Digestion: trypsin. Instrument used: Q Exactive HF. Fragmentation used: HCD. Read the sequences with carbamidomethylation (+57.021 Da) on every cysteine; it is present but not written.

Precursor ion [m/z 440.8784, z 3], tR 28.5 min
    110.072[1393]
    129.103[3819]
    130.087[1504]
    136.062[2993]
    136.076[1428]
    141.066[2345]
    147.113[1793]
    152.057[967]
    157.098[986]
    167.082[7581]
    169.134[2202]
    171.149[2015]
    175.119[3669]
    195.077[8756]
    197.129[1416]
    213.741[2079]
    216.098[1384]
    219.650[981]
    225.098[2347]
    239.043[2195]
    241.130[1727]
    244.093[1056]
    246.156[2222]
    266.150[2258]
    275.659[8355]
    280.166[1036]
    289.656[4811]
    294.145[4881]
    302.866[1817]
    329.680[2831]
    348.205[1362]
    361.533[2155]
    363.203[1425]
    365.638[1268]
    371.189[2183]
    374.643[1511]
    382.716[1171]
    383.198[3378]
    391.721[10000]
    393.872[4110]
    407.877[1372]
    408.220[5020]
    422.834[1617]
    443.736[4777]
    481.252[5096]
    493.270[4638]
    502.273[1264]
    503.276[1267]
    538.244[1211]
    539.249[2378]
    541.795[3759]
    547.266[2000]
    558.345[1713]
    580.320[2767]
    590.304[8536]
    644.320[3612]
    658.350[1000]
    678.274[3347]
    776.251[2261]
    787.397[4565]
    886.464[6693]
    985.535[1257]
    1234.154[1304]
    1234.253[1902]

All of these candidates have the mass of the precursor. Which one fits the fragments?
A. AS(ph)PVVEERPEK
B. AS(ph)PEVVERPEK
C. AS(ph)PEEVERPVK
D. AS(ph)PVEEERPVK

AS(ph)PVVEERPEK, candidate A. The b and y ion matches total 10 for A, 7 for B, 5 for C and 7 for D.

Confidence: secure
Matched peaks:
mz,ion
129.10,y1-18
130.09,y1-17
141.07,b2-98
147.11,y1
239.04,b2
329.68,y5^2+
361.53,y9^3+
408.22,parent-98^3+
443.74,y7^2+
493.27,y8^2+
541.80,y9^2+
658.35,y5
787.40,y6
886.46,y7
985.54,y8